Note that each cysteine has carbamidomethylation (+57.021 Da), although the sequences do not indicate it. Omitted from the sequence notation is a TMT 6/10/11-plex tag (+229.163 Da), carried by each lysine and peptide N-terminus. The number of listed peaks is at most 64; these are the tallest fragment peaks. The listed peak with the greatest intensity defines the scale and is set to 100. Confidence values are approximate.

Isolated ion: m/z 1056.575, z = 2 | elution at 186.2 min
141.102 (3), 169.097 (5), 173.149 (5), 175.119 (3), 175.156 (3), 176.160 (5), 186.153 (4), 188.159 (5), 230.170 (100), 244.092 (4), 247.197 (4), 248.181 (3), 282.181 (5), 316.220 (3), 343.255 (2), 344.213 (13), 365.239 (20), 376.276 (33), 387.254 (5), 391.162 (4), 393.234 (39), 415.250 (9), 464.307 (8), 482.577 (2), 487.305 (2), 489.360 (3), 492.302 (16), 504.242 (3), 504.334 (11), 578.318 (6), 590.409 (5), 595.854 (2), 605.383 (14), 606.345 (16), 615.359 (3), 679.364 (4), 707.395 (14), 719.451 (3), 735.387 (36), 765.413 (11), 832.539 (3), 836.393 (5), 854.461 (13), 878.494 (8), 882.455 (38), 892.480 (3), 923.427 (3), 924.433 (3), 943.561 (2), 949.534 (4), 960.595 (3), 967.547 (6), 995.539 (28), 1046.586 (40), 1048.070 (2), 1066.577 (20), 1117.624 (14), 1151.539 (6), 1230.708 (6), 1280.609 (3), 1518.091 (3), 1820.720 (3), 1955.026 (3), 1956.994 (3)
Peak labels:
141.102 → internal AP-CO
169.097 → internal AP
230.170 → cleaved tag
244.092 → internal NE
282.181 → internal LAP
365.239 → a1+
376.276 → y1+
391.162 → internal NEF
393.234 → b1+
464.307 → a2+
487.305 → y2-NH3+
492.302 → b2+
504.242 → internal NEFL
504.334 → y2+
605.383 → y3+
606.345 → b3+
707.395 → a4+
735.387 → b4+
765.413 → y4+
854.461 → a5+
878.494 → y5+
882.455 → b5+
949.534 → y6+
967.547 → a6+
995.539 → b6+
1046.586 → y7+
1048.070 → p-NH3++
1066.577 → b7+
1117.624 → y8+
1230.708 → y9+
Ranking: {"YVNEFLAPALCTQK": "highly likely, 90%"}
Mods: only the fixed ones
Molecular formula: C91[13C]8H156N20[15N]2O26S
Theoretical neutral mass: 2111.1491 Da
Explained intensity: 79%
Backbone bonds with an ion: 13 of 13
From protein: phosphopyruvate hydratase (Eno1, B0QZL1)
Taxon: Mus musculus
Residues the ladder does not order: none
Likely co-fragmented peptide: NAYEESLDQLETLK, 2+, precursor 1056.07. Ions: b2+ 415.250, y2+ 489.360, b3+ 578.318, y3+ 590.409, y4+ 719.451, y5+ 832.539, b5+ 836.393, b6+ 923.427, y6+ 960.595, b8+ 1151.539

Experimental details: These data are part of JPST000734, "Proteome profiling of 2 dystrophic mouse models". The analysed material came from Mus musculus. Sample conditions: strain: C57BL/6 background; material: tibialis anterior muscle; health: mixed: healthy and Duchenne muscular dystrophy models; time: 16 weeks of age; multiplexed genotypes: wild type, mdx, mdx52 (3 mice each). Digestion was done with trypsin. Tandem mass spectra were obtained on Q Exactive by means of HCD fragmentation.